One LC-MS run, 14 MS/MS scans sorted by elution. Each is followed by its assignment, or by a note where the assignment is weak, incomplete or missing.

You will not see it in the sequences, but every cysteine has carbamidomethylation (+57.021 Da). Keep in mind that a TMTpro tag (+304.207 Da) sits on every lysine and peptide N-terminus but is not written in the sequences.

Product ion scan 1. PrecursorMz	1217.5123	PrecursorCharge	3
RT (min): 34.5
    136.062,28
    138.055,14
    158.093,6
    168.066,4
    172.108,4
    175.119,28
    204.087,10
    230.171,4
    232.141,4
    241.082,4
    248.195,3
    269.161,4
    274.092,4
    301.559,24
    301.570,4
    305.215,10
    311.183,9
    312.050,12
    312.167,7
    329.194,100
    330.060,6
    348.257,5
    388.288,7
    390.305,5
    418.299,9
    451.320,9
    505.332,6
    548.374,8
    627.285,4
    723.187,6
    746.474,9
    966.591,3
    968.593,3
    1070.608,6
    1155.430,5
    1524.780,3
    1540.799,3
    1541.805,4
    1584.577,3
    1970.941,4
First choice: LSLQHTQQNADGQEDGESERNS(+79.97)DGS(+79.97)GDPGR at M+2
Posterior probability: 35%
Lower-ranked matches: LSLQHTQQNADGQEDGES(+79.97)ERNSDGS(+79.97)GDPGR at M+2 (25%); LSLQHTQQNADGQEDGES(+79.97)ERNS(+79.97)DGSGDPGR at M+2 (10%); LSLQHT(+79.97)QQNADGQEDGESERNSDGS(+79.97)GDPGR at M+2 (5%)
Ions assigned (best match): 158.093 y1-NH3+; 175.119 y1+; 232.141 y2+; 305.215 tag ion; 311.183 y3-H2O+; 312.167 y3-NH3+; 329.194 y3+; 390.305 a1+; 418.299 b1+; 505.332 b2+; 627.285 y7-H3PO4+; 746.474 b4+; 1540.799 b11+; 1541.805 b11+ iso1

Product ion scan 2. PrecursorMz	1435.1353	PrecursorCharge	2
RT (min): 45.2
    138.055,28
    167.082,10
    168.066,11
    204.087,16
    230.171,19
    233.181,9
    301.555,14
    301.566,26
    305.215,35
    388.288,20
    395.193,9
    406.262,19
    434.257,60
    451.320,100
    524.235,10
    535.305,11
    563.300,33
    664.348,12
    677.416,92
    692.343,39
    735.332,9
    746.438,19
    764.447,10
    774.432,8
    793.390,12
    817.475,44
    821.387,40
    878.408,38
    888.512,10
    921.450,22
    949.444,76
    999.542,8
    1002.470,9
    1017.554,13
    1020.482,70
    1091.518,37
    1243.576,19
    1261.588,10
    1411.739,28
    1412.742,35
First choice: EEEEGAAATS(+79.97)PPAEEAAS(+79.97)PEK at M+1
Posterior probability: 75%
Lower-ranked matches: EEEEGAAAT(+79.97)SPPAEEAAS(+79.97)PEK at M+1 (15%)
Ions assigned (best match): 305.215 tag ion; 395.193 PPAE internal; 406.262 a1+; 434.257 b1+; 451.320 y1+; 524.235 PPAEE internal; 535.305 a2+; 563.300 b2+; 664.348 a3+; 677.416 y3+; 692.343 b3+; 746.438 y4-H3PO4+; 793.390 a4+; 817.475 y5-H3PO4+; 821.387 b4+; 878.408 b5+; 888.512 y6-H3PO4+; 921.450 a6+; 949.444 b6+; 1002.470 b7-H2O+; 1017.554 y7-H3PO4+; 1020.482 b7+; 1091.518 b8+; 1261.588 b10-H3PO4+; 1411.739 y11-H3PO4+; 1412.742 y11-H3PO4+ iso1

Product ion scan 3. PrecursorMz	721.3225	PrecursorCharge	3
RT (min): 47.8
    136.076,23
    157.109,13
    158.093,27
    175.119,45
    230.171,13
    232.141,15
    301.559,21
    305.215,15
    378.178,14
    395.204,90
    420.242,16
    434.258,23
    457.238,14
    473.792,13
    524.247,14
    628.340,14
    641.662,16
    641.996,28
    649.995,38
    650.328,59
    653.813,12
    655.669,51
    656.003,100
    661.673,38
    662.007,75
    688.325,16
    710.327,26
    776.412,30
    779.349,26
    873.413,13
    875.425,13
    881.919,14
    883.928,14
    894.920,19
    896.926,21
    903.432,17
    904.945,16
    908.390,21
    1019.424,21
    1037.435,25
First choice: ERS(+79.97)LREES(+79.97)WEYGR at M+1
Posterior probability: 99%
Ions assigned: 136.076 Imm-Y; 157.109 y1-H2O+; 158.093 y1-NH3+; 175.119 y1+; 232.141 y2+; 305.215 tag ion; 378.178 y3-NH3+; 395.204 y3+; 434.258 b1+; 524.247 y4+; 653.813 y10-H3PO4++; 688.325 parent-H3PO4+++; 710.327 y5+; 779.349 y6-H3PO4+; 908.390 y7-H3PO4+; 1037.435 y8-H3PO4+

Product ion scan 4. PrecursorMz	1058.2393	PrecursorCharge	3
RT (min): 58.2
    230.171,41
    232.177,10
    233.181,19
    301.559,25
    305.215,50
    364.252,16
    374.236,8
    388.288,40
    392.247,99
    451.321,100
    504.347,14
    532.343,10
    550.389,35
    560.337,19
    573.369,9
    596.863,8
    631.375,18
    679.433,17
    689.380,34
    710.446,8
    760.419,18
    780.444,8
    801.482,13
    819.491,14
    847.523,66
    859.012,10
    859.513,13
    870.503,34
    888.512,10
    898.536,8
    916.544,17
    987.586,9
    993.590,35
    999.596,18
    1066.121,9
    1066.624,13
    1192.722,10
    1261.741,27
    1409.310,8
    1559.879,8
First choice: SPAEAKS(+79.97)PAEPKSPAT(+79.97)VK at M+1
Posterior probability: 40%
Lower-ranked matches: SPAEAKS(+79.97)PAEPKS(+79.97)PATVK at M+1 (35%)
Ions assigned (best match): 305.215 tag ion; 364.252 a1+; 392.247 b1+; 451.321 y1+; 504.347 AK internal; 532.343 a3+; 550.389 y2+; 560.337 b3+; 596.863 b6++; 631.375 b7-H3PO4++; 689.380 b4+; 760.419 b5+; 801.482 PAEAK internal; 1192.722 b6+; 1261.741 b7-H3PO4+

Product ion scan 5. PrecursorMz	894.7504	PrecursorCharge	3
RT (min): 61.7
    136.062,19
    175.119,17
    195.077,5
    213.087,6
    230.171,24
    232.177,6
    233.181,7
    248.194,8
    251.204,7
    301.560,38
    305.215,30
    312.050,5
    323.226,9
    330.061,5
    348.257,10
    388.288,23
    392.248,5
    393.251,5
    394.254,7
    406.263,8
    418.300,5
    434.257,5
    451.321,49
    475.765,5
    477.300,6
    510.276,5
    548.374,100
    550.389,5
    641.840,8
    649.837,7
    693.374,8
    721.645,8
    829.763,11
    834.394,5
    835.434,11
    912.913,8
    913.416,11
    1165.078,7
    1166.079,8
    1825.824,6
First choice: TASETRS(+79.97)EGSEY(+79.97)EEIPK at M+1
Posterior probability: 45%
Lower-ranked matches: TASETRS(+79.97)EGS(+79.97)EYEEIPK at M+1 (25%); TASETRSEGS(+79.97)EY(+79.97)EEIPK at M+1 (5%)
Ions assigned (best match): 305.215 tag ion; 406.263 b1+; 451.321 y1+; 475.765 b6++; 477.300 b2+; 510.276 b7-H3PO4++; 548.374 y2+; 693.374 b4+

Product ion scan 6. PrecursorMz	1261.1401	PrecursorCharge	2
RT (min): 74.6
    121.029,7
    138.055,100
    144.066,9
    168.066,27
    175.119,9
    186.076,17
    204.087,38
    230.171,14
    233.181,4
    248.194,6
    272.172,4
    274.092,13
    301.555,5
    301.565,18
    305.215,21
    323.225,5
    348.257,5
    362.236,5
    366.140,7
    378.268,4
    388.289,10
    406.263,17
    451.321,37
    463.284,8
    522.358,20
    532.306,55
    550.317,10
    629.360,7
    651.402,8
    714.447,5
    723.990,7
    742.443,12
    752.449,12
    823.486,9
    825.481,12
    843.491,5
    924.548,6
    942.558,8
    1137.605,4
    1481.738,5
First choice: TGSPLT(+79.97)VATGN(+0.98)DQAATEAK
Posterior probability: 80%
Lower-ranked matches: TGS(+79.97)PLTVATGNDQAATEAK at M+1 (5%)
Ions assigned (best match): 305.215 tag ion; 378.268 a1+; 406.263 b1+; 451.321 y1+; 463.284 b2+; 522.358 y2+; 532.306 b3-H2O+; 550.317 b3+; 629.360 b4-H2O+; 651.402 y3+; 742.443 b5-H2O+; 752.449 y4+; 823.486 y5+; 843.491 b6-H3PO4+; 942.558 b7-H3PO4+; 1137.605 y8+; 1481.738 y12+

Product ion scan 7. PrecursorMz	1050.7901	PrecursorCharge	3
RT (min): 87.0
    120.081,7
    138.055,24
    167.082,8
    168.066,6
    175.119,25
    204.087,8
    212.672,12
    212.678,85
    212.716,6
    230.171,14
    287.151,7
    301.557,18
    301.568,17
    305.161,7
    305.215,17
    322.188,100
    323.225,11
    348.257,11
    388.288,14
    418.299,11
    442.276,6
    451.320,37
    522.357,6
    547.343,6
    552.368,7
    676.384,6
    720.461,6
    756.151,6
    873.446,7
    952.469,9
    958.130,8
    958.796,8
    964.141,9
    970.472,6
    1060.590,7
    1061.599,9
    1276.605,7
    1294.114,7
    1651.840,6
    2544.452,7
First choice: LEELRDGAES(+79.97)SRDS(+79.97)M(+15.99)EINEADFR at M+1
Posterior probability: 35%
Lower-ranked matches: LEELRDGAESS(+79.97)RDS(+79.97)M(+15.99)EINEADFR at M+1 (30%); LEELRDGAES(+79.97)S(+79.97)RDSM(+15.99)EINEADFR at M+1 (25%)
Ions assigned (best match): 120.081 Imm-F; 175.119 y1+; 305.161 y2-NH3+; 305.215 tag ion; 322.188 y2+; 418.299 b1+; 547.343 b2+; 676.384 b3+; 1060.590 b6+; 1061.599 b6+ iso1

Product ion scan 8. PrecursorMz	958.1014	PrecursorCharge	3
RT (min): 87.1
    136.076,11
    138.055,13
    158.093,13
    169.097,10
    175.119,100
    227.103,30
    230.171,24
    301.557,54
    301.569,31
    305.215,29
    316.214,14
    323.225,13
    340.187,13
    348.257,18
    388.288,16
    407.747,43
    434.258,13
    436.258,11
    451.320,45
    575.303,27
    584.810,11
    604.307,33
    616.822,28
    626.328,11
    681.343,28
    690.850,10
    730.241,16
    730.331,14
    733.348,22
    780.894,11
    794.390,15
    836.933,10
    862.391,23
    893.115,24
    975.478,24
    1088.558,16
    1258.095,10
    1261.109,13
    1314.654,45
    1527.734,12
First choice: GIRNS(+79.97)GYDT(+79.97)EPEIIEETNVDR at M+1
Posterior probability: 90%
Lower-ranked matches: GIRNS(+79.97)GY(+79.97)DTEPEIIEETNVDR at M+1 (10%)
Ions assigned (best match): 136.076 Imm-Y; 158.093 y1-NH3+; 175.119 y1+; 227.103 EP internal; 305.215 tag ion; 316.214 b3++; 340.187 PEI internal; 407.747 b5-H3PO4++; 436.258 b6-H3PO4++; 575.303 b8-H3PO4++; 604.307 y5+; 730.331 b10-H3PO4++; 733.348 y6+; 862.391 y7+; 975.478 y8+; 1088.558 y9+; 1314.654 y11+

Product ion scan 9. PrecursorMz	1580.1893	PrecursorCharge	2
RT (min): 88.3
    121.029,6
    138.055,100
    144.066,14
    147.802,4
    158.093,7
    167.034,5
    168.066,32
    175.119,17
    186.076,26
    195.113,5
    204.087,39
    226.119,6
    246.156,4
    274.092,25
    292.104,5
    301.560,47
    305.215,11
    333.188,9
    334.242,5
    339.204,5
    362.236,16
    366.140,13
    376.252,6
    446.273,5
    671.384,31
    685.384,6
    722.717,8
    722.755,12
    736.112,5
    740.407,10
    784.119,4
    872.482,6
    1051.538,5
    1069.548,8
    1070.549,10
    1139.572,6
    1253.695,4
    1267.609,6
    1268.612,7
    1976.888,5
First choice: GPPEGS(+79.97)ETM(+15.99)PYIDESPTMS(+79.97)PQLSAR at M+2
Posterior probability: 30%
Lower-ranked matches: GPPEGSETM(+15.99)PYIDES(+79.97)PTMS(+79.97)PQLSAR at M+2 (30%); GPPEGSET(+79.97)M(+15.99)PYIDESPTMS(+79.97)PQLSAR at M+2 (15%)
Ions assigned (best match): 158.093 y1-NH3+; 175.119 y1+; 246.156 y2+; 305.215 tag ion; 333.188 y3+; 334.242 a1+; 339.204 PQL internal; 362.236 b1+; 446.273 y4+; 671.384 y6+; 685.384 b4+; 740.407 y7-H3PO4+; 1069.548 y10-H3PO4+; 1070.549 y10-H3PO4+ iso1

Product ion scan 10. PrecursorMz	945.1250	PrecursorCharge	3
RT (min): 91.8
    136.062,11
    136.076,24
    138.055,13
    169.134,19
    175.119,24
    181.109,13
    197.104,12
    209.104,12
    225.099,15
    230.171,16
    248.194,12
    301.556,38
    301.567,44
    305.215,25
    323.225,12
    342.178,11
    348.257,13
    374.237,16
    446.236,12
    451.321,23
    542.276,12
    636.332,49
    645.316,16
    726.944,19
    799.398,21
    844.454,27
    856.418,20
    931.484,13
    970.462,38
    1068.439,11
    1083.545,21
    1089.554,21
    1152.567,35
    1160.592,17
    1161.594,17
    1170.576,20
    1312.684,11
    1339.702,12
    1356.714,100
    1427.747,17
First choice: S(+79.97)FDYGNLSHAPVAGTSPSTLSPSR at M+1
Posterior probability: 99%
Ions assigned: 136.076 Imm-Y; 175.119 y1+; 181.109 HA-CO internal; 197.104 SH-CO internal; 209.104 HA internal; 225.099 SH internal; 305.215 tag ion; 342.178 y3-NH3+; 446.236 y4+; 636.332 b3-H3PO4+; 799.398 b4-H3PO4+; 844.454 y8+; 856.418 b5-H3PO4+; 931.484 y9+; 970.462 b6-H3PO4+; 1068.439 b6+; 1083.545 b7-H3PO4+; 1089.554 y11+; 1160.592 y12+; 1161.594 y12+ iso1; 1170.576 b8-H3PO4+; 1356.714 y14+; 1427.747 y15+

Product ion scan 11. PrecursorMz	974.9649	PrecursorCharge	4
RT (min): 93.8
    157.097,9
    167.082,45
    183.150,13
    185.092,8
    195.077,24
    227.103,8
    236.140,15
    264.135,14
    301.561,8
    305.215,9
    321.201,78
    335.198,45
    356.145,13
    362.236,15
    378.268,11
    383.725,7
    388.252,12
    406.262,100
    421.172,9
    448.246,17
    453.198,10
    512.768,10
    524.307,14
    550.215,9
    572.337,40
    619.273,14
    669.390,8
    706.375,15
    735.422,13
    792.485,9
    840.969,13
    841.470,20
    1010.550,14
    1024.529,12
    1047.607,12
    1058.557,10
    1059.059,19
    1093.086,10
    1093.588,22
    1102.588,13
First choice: TPS(+79.97)PPEEPS(+79.97)PLPSPTAS(+79.97)PNHTLAPASPAPVRPR
Posterior probability: 30%
Lower-ranked matches: TPS(+79.97)PPEEPSPLPS(+79.97)PTAS(+79.97)PNHTLAPASPAPVRPR (25%); TPS(+79.97)PPEEPS(+79.97)PLPS(+79.97)PTASPNHTLAPASPAPVRPR (20%)
Ions assigned (best match): 305.215 tag ion; 356.145 PEE internal; 378.268 a1+; 406.262 b1+; 453.198 PPEE internal; 524.307 y10++; 572.337 b3-H3PO4+; 669.390 b4-H3PO4+; 735.422 y14++; 792.485 y7+; 840.969 y16++; 841.470 y16++ iso1; 1024.529 b7-H3PO4+; 1047.607 y10+

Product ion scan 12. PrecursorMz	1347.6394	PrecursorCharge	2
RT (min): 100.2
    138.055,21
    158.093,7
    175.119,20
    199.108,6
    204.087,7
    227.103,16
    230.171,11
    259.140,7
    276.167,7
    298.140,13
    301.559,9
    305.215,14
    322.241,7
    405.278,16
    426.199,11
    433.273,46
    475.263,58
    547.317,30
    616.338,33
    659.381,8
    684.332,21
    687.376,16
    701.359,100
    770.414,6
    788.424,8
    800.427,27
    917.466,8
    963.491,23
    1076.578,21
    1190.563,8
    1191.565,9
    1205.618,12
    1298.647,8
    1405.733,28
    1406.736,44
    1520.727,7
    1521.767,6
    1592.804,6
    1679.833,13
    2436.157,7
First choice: QNS(+79.97)ATESADSIEIYVPEAQTR at M+1
Posterior probability: 90%
Lower-ranked matches: QNSAT(+79.97)ESADSIEIYVPEAQTR at M+1 (5%)
Ions assigned (best match): 158.093 y1-NH3+; 175.119 y1+; 199.108 PE-CO internal; 227.103 PE internal; 259.140 y2-NH3+; 276.167 y2+; 298.140 PEA internal; 305.215 tag ion; 405.278 a1+; 426.199 PEAQ internal; 433.273 b1+; 475.263 y4+; 547.317 b2+; 616.338 b3-H3PO4+; 684.332 y6-NH3+; 687.376 b4-H3PO4+; 701.359 y6+; 788.424 b5-H3PO4+; 800.427 y7+; 917.466 b6-H3PO4+; 963.491 y8+; 1076.578 y9+; 1190.563 b9-H3PO4+; 1191.565 b9-H3PO4+ iso1; 1205.618 y10+; 1405.733 y12+; 1406.736 y12+ iso1

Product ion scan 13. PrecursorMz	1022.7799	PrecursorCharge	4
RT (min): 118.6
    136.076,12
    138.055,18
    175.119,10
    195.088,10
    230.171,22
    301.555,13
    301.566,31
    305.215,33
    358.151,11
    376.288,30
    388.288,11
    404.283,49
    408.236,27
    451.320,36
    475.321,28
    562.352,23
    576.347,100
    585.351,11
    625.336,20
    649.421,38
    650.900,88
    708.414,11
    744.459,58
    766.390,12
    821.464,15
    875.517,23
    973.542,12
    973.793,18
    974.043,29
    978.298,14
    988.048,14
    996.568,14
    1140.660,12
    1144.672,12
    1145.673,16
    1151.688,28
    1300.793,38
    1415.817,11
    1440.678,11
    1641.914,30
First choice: VASLSPART(+79.97)PPAS(+79.97)LYHGYLPEN(+0.98)GVLRPEPTK at M+1
Posterior probability: 90%
Ions assigned: 136.076 Imm-Y; 195.088 HG internal; 305.215 tag ion; 358.151 YHG internal; 376.288 a1+; 404.283 b1+; 451.320 y1+; 475.321 b2+; 562.352 b3+; 585.351 b9-H3PO4++; 625.336 b9-H2O++; 649.421 y3+; 650.900 y9++; 708.414 y10++; 744.459 b5-H2O+; 821.464 y12++; 875.517 y5+; 988.048 y15++; 1300.793 y9+; 1415.817 y10+; 1641.914 y12+

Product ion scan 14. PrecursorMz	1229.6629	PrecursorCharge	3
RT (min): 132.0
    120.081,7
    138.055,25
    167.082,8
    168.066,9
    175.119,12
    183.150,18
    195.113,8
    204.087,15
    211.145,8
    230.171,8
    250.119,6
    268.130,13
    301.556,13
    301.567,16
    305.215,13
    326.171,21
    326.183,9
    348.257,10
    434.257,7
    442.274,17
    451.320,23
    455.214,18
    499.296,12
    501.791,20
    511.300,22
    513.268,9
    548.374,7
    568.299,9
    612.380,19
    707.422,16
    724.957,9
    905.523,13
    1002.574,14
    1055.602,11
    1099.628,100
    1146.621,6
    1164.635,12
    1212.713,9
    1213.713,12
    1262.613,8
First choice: HGLSS(+79.97)VDSLPLDELPSTVQLLPPPTPVPAPAR at M+2
Posterior probability: 45%
Lower-ranked matches: HGLS(+79.97)SVDSLPLDELPSTVQLLPPPTPVPAPAR at M+2 (35%); HGLSSVDS(+79.97)LPLDELPSTVQLLPPPTPVPAPAR at M+2 (5%)
Ions assigned (best match): 175.119 y1+; 183.150 LP-CO internal; 195.113 PP internal; 211.145 LP internal; 305.215 tag ion; 326.171 PLD internal; 326.183 y3-NH3+; 434.257 b6-H3PO4++; 442.274 b1+; 455.214 PLDE internal; 499.296 b2+; 501.791 y10++; 511.300 y5+; 513.268 PSTVQ internal; 568.299 PLDEL internal; 612.380 b3+; 707.422 y7+; 905.523 y9+; 1002.574 y10+; 1099.628 y11+; 1212.713 y12+; 1213.713 y12+ iso1; 1262.613 b9-H2O+

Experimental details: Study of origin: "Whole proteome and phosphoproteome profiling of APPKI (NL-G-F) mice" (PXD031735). The specimen is from Mus musculus. Sample details: material: brain. Digestion protease: trypsin. Measured on Q Exactive HF (HCD).